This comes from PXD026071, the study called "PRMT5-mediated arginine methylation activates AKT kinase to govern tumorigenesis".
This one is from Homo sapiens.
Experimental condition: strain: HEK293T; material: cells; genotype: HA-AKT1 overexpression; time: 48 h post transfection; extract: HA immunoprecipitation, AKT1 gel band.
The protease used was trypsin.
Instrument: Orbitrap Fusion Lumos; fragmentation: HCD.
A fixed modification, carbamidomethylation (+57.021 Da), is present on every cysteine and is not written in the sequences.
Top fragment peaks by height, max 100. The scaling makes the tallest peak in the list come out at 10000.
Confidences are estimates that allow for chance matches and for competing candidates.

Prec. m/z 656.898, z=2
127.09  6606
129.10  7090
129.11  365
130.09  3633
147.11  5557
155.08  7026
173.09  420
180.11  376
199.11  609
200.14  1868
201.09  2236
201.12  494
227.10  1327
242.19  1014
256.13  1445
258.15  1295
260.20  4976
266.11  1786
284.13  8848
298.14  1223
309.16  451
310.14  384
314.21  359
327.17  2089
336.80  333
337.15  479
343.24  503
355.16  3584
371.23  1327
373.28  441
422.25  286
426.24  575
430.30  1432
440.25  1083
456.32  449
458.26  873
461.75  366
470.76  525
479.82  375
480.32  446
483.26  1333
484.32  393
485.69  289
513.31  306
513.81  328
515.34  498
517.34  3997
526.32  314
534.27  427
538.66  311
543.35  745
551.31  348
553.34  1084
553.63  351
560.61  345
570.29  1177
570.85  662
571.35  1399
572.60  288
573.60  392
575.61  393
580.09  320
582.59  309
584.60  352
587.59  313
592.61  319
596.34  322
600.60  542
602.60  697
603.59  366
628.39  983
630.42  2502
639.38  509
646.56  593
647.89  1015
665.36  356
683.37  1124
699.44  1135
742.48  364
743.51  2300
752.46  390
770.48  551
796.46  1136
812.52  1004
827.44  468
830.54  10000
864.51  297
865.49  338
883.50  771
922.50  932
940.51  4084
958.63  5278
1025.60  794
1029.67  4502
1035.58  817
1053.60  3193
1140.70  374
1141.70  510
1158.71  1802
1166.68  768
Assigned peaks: [(830.54, "y8"), (284.13, "b3"), (129.10, "y1-18"), (155.08, "b2"), (127.09, "a2"), (147.11, "y1"), (958.63, "y9"), (260.20, "y2"), (1029.67, "y10"), (940.51, "b10"), (517.34, "y5"), (130.09, "y1-17"), (355.16, "b4"), (1053.60, "b11"), (630.42, "y6"), (743.51, "y7"), (201.09, "int. EA"), (327.17, "a4"), (200.14, "int. AK"), (1158.71, "y11"), (266.11, "b3-18"), (256.13, "a3"), (430.30, "y4"), (571.35, "y11-17^2+"), (483.26, "b5"), (227.10, "int. PE"), (371.23, "int. LLSG"), (258.15, "int. LSG"), (298.14, "int. PEA"), (570.29, "b6"), (796.46, "b8"), (683.37, "b7"), (647.89, "precursor-18^2+"), (242.19, "y2-18"), (812.52, "y8-18"), (628.39, "y12^2+"), (922.50, "b10-18"), (1035.58, "b11-18"), (1025.60, "a11"), (1166.68, "b12"), (570.85, "y11-18^2+"), (199.11, "int. PE-28"), (426.24, "int. PEAK"), (470.76, "b10^2+"), (1141.70, "y11-18 M+1"), (515.34, "y10^2+"), (201.12, "int. SL"), (337.15, "b4-18"), (480.32, "y9^2+ M+1"), (373.28, "y3"), (173.09, "int. EA-28"), (479.82, "y9^2+"), (1140.70, "y11-18"), (461.75, "b10-18^2+"), (314.21, "int. SLL"), (665.36, "b7-18"), (865.49, "b9-18")]
Likeliest peptide: GPEAKSLLSGLLK
Reliability: almost certain, 99%
Lower-ranked matches: none
Calculated monoisotopic mass: 1311.7762 Da
Backbone bonds with an ion: 12 of 12
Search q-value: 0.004
Protein: RAC-alpha serine/threonine-protein kinase (AKT1, P31749)
Position in protein: 373-385
Specificity: one end was not made by the enzyme
Order not fixed by the main ion series: none